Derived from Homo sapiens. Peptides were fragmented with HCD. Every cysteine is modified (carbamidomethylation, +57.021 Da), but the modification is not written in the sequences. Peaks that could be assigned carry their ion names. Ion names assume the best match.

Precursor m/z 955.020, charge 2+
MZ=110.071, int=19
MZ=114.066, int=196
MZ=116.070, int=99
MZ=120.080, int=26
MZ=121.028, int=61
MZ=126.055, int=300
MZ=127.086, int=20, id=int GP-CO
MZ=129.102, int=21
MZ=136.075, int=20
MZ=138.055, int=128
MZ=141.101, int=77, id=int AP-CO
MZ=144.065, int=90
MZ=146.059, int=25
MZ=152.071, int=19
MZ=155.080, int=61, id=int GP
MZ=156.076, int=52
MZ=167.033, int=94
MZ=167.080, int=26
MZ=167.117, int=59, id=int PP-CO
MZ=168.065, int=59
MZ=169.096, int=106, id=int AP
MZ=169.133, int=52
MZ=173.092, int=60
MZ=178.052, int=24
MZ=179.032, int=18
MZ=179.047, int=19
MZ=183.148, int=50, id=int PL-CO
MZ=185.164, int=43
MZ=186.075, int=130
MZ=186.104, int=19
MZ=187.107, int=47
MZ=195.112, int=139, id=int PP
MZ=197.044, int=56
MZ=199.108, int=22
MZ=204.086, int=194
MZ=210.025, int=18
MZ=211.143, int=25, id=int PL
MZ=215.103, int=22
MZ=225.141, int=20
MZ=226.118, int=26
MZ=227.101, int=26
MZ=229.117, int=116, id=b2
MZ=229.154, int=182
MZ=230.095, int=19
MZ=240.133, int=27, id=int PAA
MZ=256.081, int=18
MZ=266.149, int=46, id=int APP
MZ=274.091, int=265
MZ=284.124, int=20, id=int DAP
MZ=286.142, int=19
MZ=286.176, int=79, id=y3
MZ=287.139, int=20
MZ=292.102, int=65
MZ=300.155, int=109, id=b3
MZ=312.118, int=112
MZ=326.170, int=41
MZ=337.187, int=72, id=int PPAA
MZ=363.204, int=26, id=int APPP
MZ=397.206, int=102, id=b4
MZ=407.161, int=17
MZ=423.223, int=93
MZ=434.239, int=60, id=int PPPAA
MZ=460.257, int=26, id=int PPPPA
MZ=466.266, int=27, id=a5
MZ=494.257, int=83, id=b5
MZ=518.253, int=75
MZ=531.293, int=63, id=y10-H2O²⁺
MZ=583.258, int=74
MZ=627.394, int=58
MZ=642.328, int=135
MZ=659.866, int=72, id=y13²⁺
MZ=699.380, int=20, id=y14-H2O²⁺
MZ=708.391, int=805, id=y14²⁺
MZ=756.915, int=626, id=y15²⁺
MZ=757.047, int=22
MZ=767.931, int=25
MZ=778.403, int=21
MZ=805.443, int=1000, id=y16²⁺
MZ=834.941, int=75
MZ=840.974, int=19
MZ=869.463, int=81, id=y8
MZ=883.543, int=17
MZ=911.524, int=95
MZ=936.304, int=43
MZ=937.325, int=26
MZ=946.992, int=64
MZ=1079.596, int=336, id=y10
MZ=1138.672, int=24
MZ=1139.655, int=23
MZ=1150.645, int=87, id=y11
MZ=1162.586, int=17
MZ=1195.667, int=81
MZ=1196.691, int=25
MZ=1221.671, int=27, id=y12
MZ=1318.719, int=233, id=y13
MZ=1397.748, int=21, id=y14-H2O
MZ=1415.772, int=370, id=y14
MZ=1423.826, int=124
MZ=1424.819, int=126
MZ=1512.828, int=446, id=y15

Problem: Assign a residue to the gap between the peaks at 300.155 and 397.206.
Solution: Measured gap 97.051 versus residue mass 97.053: a match to proline (P).

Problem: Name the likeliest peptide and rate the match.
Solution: LDAPPPPAAPLPRWSGPIG
Probability correct: 0.99
Runners-up: n/a

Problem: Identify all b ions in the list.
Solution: b2, b3, b4 and b5.

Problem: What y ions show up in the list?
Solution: y3, y8, y10, y11, y12, y13, y14, y15 and y16.